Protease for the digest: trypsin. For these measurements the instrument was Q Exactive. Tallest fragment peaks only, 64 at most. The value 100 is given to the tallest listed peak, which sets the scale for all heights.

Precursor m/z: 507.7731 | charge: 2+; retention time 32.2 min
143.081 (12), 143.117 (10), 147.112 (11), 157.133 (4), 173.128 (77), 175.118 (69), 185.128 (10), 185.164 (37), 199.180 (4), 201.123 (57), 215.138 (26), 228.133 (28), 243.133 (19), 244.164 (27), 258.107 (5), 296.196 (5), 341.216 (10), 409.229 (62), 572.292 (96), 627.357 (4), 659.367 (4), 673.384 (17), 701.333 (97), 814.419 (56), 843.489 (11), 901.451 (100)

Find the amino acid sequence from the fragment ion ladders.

Precursor (2+) at m/z 507.7731: neutral mass 1013.532 Da.

y ions: C-terminus first, starting mass water plus a proton (19.018):
y1 175.118: +156.100 = R
y3 409.229: +234.111 = possibly A + Y, or F + S, or H + P
y4 572.292: +163.063 = Y
y5 701.333: +129.041 = E
y6 814.419: +113.086 = L/I
y7 901.451: +87.032 = S
The last y ion falls 113.09 short of MH+, which corresponds to L/I

The steps fix LSLEY{234.111}R, where a mass stands for residues that they leave open. L = Leu or Ile.

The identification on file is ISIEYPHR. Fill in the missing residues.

234.111: PH, 234.112 by calculation
Total: 1013.529 Da calculated, 1013.532 Da from the precursor.

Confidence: very high, 99%
Assignments: a2+ (173.13), y1+ (175.12), b2+ (201.12), internal IE-CO (215.14), internal IE (243.13), b3-H2O+ (296.20), y3+ (409.23), y4+ (572.29), y5+ (701.33), y6+ (814.42), y7+ (901.45)